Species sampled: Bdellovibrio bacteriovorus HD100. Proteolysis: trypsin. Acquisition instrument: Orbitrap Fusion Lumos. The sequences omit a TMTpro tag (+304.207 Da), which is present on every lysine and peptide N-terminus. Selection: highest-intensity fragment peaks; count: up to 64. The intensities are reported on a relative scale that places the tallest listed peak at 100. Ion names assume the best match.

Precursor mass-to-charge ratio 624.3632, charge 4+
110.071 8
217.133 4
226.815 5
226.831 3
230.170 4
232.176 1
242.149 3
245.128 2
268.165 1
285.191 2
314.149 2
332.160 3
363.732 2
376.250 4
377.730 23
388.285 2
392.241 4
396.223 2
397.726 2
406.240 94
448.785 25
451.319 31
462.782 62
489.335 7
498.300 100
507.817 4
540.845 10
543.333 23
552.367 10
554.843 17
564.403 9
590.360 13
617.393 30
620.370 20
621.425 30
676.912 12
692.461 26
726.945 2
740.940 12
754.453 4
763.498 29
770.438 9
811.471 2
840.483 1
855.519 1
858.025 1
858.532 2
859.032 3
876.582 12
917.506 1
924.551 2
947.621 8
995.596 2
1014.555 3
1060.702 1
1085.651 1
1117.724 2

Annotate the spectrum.
451.319 → y1
552.367 → y2
770.438 → y4
917.506 → y5
1014.555 → y6
507.817 → b4++
1085.651 → b5
543.333 → b5++
620.370 → b7++
676.912 → b8++
740.940 → b9++

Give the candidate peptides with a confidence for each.
  GKYGAPGLQPFSMTK - 0.99
Another precursor seems to contribute: AIQHGLAIAAGIK (3+, m/z 624.40): b2 489.335, y2 564.403, b3 617.393, y3 621.425, y4 692.461, b4 754.453, y5 763.498, b5 811.471, y6 876.582, b6 924.551, y7 947.621, b7 995.596, y8 1060.702, y9 1117.724